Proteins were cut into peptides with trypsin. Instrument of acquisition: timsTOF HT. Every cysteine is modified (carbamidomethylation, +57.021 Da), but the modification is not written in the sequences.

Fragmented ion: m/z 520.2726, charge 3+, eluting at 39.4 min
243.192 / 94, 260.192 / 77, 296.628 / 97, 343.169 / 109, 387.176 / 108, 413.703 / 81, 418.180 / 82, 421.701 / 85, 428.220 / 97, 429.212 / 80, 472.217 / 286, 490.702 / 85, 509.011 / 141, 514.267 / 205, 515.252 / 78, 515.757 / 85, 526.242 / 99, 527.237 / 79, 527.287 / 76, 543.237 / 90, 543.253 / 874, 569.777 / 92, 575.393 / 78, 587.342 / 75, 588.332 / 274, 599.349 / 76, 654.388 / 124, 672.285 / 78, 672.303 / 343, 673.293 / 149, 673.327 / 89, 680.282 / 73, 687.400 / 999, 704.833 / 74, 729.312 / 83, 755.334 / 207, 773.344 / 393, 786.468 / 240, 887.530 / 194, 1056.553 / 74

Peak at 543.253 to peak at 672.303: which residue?
The difference is 129.050, which corresponds to glutamate (E), residue mass 129.043.

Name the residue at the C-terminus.
That is lysine (K).

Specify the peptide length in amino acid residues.
Number of residues: 14.

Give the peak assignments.
260.192 [y2], 588.332 [y5], 687.400 [y6], 786.468 [y7], 887.530 [y8], 343.169 [b3], 472.217 [b4], 543.253 [b5], 672.303 [b6], 773.344 [b7], 387.176 [b7²⁺], 755.334 [b7-H2O], 514.267 [p-H2O³⁺]

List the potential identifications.
1. RADEAETVVNDVIK, probability 0.99

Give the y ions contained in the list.
y2, y5, y6, y7 and y8.

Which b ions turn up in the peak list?
b3, b4, b5, b6 and b7.

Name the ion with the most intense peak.
Ion y6 is the peak at m/z 687.400: the last 6 residues (VNDVIK), charge 1+.